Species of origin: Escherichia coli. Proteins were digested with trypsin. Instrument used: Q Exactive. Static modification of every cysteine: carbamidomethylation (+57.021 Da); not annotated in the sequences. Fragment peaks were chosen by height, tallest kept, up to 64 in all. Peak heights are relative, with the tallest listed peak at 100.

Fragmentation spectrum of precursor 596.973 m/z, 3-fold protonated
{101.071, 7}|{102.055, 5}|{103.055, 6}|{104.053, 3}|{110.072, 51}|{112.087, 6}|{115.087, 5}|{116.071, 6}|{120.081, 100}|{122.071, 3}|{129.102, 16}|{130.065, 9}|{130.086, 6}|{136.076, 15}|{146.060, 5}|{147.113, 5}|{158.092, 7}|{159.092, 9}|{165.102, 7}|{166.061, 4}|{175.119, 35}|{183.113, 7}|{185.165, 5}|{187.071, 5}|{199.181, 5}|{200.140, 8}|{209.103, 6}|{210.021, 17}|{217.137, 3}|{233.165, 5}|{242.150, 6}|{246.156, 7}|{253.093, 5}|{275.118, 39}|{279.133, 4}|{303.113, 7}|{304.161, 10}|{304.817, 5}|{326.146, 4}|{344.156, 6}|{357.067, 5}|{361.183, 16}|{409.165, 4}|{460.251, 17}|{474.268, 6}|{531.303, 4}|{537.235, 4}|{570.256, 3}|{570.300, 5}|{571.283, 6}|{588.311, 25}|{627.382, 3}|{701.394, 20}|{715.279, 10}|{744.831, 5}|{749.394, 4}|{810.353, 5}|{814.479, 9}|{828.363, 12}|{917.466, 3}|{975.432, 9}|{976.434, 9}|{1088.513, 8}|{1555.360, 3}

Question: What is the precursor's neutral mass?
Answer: The neutral mass is 1787.897 Da, from (m/z − 1.00728) × 3.

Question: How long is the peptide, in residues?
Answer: Peptide length = 16 residues.

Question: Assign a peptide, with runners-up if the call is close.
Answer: FGHNSGDLFLIQVGER
Assignment confidence: high, 99%
Not ruled out: none found

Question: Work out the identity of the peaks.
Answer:
ion	m/z
imm. F	120.081
imm. H	110.072
y1	175.119
y5	588.311
y6	701.394
y4	460.251
y3	361.183
b8	828.363
b7	715.279
y2	304.161
b9 M+1	976.434
b9	975.432
y7	814.479
b10	1088.513
imm. Q	101.071
y1-NH3	158.092
y3-NH3	344.156
imm. R-NH3	112.087
y5-NH3	571.283
internal IQ	242.150
imm. E	102.055
y5-H2O	570.300
b8-H2O	810.353
internal GE	187.071

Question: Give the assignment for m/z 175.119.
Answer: m/z 175.119 is assigned as y1, that is, the last residue (R), charge 1+.

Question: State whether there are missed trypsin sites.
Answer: No missed cleavages.

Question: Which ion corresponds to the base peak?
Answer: The ion observed at m/z 120.081 is imm. F. It represents the immonium ion of phenylalanine.